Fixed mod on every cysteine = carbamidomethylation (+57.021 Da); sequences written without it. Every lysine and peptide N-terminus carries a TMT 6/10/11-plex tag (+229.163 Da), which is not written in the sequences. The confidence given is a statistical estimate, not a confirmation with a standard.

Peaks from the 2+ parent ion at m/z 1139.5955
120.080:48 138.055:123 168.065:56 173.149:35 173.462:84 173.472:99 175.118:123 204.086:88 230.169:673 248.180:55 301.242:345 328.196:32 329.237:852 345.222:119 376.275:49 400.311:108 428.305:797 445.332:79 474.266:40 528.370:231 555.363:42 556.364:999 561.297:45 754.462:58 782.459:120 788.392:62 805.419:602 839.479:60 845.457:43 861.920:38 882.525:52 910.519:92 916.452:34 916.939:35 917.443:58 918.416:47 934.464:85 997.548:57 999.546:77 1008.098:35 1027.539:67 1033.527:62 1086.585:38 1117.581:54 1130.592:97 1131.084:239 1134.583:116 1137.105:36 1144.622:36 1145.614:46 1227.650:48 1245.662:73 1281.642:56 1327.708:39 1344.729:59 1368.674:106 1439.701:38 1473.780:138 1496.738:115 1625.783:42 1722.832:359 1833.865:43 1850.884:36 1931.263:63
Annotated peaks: 175.12 (y1 +R), 345.22 (y3 +LG), 474.27 (y4 +E), 561.30 (y5 +S), 805.42 (y7 +PF), 934.46 (y8 +E), 1033.53 (y9 +V), 1134.58 (y10 +T), 1281.64 (y11 +F), 1368.67 (y12 +S), 1439.70 (y13 +A), 1496.74 (y14 +G), 1625.78 (y15 +E), 1722.83 (y16 +P), 861.92 (y16++), 1850.88 (y17 +Q), 329.24 (b1 +V), 428.31 (b2 +V), 556.36 (b3 +Q), 782.46 (b5 +PE), 839.48 (b6 +G), 910.52 (b7 +A), 997.55 (b8 +S), 1144.62 (b9 +F), 1245.66 (b10 +T), 1344.73 (b11 +V), 1473.78 (b12 +E), 328.20 (y3-NH3), 788.39 (y7-NH3), 916.45 (y8-H2O), 1833.87 (y17-NH3), 916.94 (y17-H2O++), 1227.65 (b10-H2O), 1327.71 (b11-NH3), 301.24 (a1), 400.31 (a2), 528.37 (a3), 754.46 (a5), 882.53 (a7), 1130.59 (precursor-H2O++), 1131.08 (precursor-NH3++), 120.08 (imm. F), 230.17 (tag ion), 917.44 (y17-H2O++ isotope)
Candidate: VVQPEGASFTVEPFSELGR - confident, 99%
Mods: only the fixed ones
Molecular formula: C100[13C]4H161N24[15N]O32
Precursor mass error: -3.5 ppm
Explained intensity: 86%
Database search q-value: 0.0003
Protein's organism: Chaetomium thermophilum
Observed mass: 2277.176 Da

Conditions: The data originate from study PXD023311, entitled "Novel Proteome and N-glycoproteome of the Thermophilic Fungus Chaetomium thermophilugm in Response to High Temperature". The sample analysed here came from Thermochaetoides thermophila. Experimental condition: strain: CGMCC 3.17990; material: mycelium; medium: CCM medium; time: 3 days growth; temperature: 30, 50 and 55 °C mixed in one TMT set; fraction: 18. The sample was digested using trypsin. Instrument: Q Exactive Plus; fragmentation: HCD.